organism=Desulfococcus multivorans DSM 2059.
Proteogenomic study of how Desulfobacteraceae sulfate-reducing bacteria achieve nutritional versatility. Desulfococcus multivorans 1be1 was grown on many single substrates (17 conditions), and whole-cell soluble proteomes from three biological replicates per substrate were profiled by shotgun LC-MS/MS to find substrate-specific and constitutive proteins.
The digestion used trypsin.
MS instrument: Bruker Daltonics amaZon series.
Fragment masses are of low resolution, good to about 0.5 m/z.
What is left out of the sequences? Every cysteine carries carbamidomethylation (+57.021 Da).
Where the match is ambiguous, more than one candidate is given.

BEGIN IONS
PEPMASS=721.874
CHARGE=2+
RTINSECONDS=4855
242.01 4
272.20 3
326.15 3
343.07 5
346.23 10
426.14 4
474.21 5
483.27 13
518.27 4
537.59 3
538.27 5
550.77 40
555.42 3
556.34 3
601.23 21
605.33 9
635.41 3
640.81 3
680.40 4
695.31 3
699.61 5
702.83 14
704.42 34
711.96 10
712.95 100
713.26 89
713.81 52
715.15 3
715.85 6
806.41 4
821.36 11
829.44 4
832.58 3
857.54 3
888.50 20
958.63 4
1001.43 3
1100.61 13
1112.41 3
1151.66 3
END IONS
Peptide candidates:
1) QLTPDPWSTAAQK: 99%
Modifications: none
Chemical formula: C64H99N17O21
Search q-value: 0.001
From protein: Small ribosomal subunit protein bS1 (dsmv_1445, S7U1X6)
Position in protein: 308-320
Precursor neutral mass: 1441.733 Da
Fragment annotation: 346.23 (y3); 518.27 (y5); 605.33 (y6); 888.50 (y8); 1100.61 (y10); 550.77 (y10^2); 601.23 (y11^2); 242.01 (b2); 343.07 (b3); 555.42 (b5); 326.15 (b3-NH3); 538.27 (b5-NH3); 635.41 (b6-NH3); 821.36 (b7-NH3); 1151.66 (b11-NH3); 712.95 (prec-H2O^2)